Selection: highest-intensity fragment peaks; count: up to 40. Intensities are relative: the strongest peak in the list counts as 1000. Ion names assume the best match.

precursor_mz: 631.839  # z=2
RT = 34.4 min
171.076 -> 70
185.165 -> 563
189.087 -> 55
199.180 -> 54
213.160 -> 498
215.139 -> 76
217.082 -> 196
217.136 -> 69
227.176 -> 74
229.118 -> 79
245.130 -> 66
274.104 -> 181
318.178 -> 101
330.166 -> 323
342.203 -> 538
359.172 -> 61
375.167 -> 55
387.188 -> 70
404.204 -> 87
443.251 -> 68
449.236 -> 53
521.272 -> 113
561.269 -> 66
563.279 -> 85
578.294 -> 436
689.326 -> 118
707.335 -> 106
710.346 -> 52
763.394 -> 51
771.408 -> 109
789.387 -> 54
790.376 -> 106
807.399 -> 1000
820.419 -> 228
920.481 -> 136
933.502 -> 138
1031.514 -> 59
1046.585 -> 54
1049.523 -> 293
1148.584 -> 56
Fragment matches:
449.236	y4
563.279	y5 +N
710.346	y6 +F
807.399	y7 +P
404.204	y7^2+
920.481	y8 +I
1049.523	y9 +E
1148.584	y10 +V
213.160	b2 +IV
342.203	b3 +E
789.387	y7-H2O
790.376	y7-NH3
1031.514	y9-H2O
185.165	a2
171.076	ST-H2O internal
189.087	ST internal
229.118	VE internal
245.130	PF internal
359.172	PFN internal
Best hit: IVEIPFNSTNK as its M+1 isotope
Match confidence: strong
Formula: C57H92N14O18
Matched intensity: 59%
Bond coverage: 7 of 10
Precursor neutral mass: 1261.663 Da (M+1 peak)
Stretches of unproven order: S8-K11

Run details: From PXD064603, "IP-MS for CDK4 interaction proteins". Taxon: Homo sapiens. The sample: strain: HEK-293T; material: cells; genotype: Flag empty vector; treatment: anti-Flag immunoprecipitation; time: 48 h after transfection; extract: Flag M2-agarose pull-down, SDS-PAGE. The peptides come from proteins digested with trypsin. For these measurements the instrument was Orbitrap Fusion Lumos and fragmentation was done by HCD.